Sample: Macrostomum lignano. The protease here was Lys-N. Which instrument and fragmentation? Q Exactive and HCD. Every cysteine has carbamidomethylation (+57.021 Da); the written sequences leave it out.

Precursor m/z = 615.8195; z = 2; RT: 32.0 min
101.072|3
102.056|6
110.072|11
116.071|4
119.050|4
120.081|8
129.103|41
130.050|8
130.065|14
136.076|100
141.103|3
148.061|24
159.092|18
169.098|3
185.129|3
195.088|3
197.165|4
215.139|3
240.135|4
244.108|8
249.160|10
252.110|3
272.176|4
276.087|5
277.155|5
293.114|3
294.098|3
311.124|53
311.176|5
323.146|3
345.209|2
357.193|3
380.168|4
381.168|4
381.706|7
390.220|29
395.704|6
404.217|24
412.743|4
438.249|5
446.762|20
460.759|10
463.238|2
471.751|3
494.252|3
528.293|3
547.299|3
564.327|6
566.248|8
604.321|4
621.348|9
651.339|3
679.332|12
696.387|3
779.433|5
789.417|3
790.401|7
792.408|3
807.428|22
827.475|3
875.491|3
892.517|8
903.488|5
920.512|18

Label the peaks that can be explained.
ion	m/z
imm. E	102.056
imm. H	110.072
y1-H2O	130.050
imm. Y	136.076
y1	148.061
imm. W	159.092
LA internal	185.129
HG internal	195.088
GW internal	244.108
IY-CO internal	249.160
NH internal	252.110
IY internal	277.155
y2-H2O	293.114
y2	311.124
b6++	311.176
ANH internal	323.146
GWI internal	357.193
ANHG internal	380.168
HGW internal	381.168
b7-NH3++	395.704
b7++	404.217
b8++	460.759
WIY internal	463.238
HGWI internal	494.252
b5-NH3	547.299
b5	564.327
b6-NH3	604.321
b6	621.348
a7	779.433
b7-H2O	789.417
b7-NH3	790.401
b7	807.428
a8	892.517
b8-NH3	903.488
b8	920.512

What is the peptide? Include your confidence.
KLANHGWIYE
How sure: near certain
Close rivals: none found

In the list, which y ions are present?
y1 and y2.

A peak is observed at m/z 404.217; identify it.
The ion observed at m/z 404.217 is b7++. It represents the first 7 residues (KLANHGW), charge 2+.

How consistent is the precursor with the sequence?
Calc. m/z 615.8169, error +4.2 ppm.

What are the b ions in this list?
b5, b6, b7 and b8.